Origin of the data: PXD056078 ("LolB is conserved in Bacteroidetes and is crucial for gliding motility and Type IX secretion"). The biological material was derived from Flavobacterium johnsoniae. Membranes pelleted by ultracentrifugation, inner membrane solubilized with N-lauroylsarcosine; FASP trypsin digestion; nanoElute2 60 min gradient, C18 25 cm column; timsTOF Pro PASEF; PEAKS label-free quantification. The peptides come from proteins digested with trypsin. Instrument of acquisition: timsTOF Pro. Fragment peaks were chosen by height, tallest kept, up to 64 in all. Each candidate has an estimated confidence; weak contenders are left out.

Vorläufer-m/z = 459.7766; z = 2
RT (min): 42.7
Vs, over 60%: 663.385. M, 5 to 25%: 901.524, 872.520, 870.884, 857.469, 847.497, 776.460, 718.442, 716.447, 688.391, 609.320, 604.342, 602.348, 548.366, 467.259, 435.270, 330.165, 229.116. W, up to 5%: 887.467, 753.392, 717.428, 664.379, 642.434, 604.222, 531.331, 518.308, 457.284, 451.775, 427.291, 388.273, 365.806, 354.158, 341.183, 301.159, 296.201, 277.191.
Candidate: AAIDLIFR - low, 50%; else AAIDIIFR - low, 50%
These differ only by I and L, which have the same mass.
Precursor neutral mass: 917.539 Da
Assignments, taking the likeliest candidate:
229.116: int. ID
435.270: y3
531.331: y4-17
548.366: y4
663.385: y5
776.460: y6
847.497: y7